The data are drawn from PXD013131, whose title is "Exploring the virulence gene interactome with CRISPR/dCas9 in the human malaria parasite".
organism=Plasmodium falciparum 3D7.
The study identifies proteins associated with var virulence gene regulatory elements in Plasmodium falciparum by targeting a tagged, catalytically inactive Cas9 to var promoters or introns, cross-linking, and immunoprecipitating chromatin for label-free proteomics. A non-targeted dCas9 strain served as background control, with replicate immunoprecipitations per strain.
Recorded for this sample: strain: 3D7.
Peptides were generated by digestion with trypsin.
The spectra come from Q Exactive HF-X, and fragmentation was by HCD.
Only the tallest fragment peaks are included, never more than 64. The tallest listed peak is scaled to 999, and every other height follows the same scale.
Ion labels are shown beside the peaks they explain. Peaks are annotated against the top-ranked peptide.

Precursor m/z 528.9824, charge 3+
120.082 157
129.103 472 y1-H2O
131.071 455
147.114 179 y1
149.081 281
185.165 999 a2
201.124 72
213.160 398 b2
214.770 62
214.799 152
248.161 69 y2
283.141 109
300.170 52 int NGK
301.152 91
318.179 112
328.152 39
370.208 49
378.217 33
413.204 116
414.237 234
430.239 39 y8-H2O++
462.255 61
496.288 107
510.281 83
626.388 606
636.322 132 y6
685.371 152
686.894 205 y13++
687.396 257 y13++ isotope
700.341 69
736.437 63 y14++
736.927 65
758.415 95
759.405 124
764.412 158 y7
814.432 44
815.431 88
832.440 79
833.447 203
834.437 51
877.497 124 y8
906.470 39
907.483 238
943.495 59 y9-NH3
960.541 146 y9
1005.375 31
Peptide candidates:
#1 LVINGKT[-18.0106]LKGETTTK: fairly high
Modifications: dehydration on T7 | Formula: C70H125N19O22 | Share of listed intensity explained: 45% | Bonds covered: 8 of 14